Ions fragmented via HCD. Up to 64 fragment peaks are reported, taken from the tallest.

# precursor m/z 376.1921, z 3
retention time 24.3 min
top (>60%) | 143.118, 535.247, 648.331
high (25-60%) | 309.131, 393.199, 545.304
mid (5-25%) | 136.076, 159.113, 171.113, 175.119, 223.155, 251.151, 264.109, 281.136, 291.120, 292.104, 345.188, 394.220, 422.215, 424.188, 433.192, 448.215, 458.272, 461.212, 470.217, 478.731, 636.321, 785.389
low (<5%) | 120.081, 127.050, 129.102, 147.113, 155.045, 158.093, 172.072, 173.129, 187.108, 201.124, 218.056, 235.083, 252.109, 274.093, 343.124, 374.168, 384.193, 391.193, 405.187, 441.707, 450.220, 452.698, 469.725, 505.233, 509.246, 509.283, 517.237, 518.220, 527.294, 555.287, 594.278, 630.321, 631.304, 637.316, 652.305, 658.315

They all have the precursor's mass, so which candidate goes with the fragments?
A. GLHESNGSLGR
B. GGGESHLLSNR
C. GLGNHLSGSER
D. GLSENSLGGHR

C (GLGNHLSGSER). The number of matched b and y ions is 4 for A, 2 for B, 10 for C and 3 for D.

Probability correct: 0.99
Assigned peaks: y(1) 175.119; y(3) 391.193; y(4) 448.215; y(5) 535.247; y(6) 648.331; y(7) 785.389; y(7)^2 393.199; y(8)^2 450.220; y(9)^2 478.731; b(2) 171.113; y(1)-NH3 158.093; y(3)-NH3 374.168; y(5)-H2O 517.237; y(5)-NH3 518.220; y(6)-H2O 630.321; y(6)-NH3 631.304; y(7)-H2O^2 384.193; y(8)-NH3^2 441.707; y(9)-H2O^2 469.725; y(9)-NH3^2 470.217; a(2) 143.118; int(GN) 172.072; int(LS-CO) 173.129; int(LS) 201.124; int(HL-CO) 223.155; int(HL) 251.151; int(NH) 252.109; int(GNH) 309.131; int(LGNH) 422.215